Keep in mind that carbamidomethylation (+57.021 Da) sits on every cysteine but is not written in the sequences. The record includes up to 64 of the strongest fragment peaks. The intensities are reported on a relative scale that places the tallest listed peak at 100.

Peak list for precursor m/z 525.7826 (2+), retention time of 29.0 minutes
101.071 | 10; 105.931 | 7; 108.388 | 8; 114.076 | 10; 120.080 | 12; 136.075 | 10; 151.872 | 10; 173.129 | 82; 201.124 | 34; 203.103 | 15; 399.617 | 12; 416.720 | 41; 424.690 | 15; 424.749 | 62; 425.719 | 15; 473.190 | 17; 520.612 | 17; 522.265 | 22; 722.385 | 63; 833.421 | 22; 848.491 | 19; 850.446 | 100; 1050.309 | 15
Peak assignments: 522.265: y4, 722.385: y6, 850.446: y7, 425.719: y7^2+, 201.124: b2, 833.421: y7-NH3, 416.720: y7-H2O^2+, 173.129: a2, 101.071: imm(Q), 120.080: imm(F)
Candidate peptides:
- TVQSLFEAR, probability 0.90
Modified residues: none
Elemental formula: C46H75N13O15
Mass error: +0.1 ppm
Matched intensity: 65%
Bond coverage: 3 of 8
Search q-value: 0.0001
Species: Ferrimicrobium acidiphilum
Neutral mass: 1049.551 Da
Residues whose order the peaks leave open: T1-V2, S4-L5, F6-R9

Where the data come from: Species of origin: Ferrimicrobium acidiphilum DSM 19497. Digestion was done with trypsin. Instrument = Orbitrap Fusion; fragmentation = HCD.